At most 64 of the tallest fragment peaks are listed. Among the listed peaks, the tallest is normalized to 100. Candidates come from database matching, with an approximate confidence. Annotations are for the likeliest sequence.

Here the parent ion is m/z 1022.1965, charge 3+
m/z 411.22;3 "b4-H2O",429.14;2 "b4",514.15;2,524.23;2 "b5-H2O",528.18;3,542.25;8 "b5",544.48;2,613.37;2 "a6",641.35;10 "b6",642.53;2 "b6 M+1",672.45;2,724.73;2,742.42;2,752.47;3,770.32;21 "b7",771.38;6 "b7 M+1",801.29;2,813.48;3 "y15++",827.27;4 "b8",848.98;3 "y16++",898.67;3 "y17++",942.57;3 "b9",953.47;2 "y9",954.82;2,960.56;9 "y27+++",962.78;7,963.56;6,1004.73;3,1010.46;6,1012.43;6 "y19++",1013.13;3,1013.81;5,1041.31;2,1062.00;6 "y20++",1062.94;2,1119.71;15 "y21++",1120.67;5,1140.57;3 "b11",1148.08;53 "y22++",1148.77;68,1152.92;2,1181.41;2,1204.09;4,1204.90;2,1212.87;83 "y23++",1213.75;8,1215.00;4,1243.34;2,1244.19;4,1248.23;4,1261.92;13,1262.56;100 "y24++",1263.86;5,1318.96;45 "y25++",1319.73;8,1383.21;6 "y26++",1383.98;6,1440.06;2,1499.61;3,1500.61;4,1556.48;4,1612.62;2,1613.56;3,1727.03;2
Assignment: GELEIVEGDVVEVALESIDDGLGHTLLSR (confident)
Molecular formula: C132H218N34O49 | Bonds covered: 14 of 28 | Observed mass: 3063.568 Da

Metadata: The study covers Bathymodiolus thermophilus and Bathymodiolus azoricus. Sample details: material: gill tissue. Enzyme used for proteolysis: trypsin. Fragment masses are of low resolution, good to about 0.5 m/z.